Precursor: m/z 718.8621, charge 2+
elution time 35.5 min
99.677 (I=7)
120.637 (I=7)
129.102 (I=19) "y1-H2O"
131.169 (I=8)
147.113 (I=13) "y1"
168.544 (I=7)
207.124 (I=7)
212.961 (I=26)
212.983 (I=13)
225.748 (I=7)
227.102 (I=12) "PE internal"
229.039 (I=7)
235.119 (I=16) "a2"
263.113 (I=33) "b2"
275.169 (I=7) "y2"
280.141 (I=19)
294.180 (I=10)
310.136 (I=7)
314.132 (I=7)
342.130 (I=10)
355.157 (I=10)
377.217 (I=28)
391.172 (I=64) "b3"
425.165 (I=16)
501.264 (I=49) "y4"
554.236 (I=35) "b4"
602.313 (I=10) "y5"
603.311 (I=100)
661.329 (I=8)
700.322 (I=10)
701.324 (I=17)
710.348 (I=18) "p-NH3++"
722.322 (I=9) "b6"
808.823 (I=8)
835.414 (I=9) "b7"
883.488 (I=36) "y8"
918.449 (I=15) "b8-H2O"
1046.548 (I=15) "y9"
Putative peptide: (+27.99)-PHQYPALTPEQK
Chance of being right: 85%
Competing matches: none
Theoretical neutral mass: 1435.7096 Da
Error: +0.0 ppm
Bonds covered: 8 of 11
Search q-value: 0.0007
Protein: Fructose-bisphosphate aldolase (ALDOA, A0ABI0NJ70)
Position in protein: 83-94
Taxon: Bos taurus
Precursor neutral mass: 1435.710 Da

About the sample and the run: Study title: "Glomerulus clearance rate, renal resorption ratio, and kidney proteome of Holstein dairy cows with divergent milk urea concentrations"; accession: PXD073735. Sample origin: Bos taurus. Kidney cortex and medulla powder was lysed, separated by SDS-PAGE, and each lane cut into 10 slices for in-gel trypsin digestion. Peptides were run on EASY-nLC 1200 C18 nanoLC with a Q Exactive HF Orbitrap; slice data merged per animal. The sample: strain: German Holstein; material: kidney cortex and medulla; medium: total mixed ration, 15% crude protein. The digesting enzyme was trypsin. Spectra from Q Exactive HF.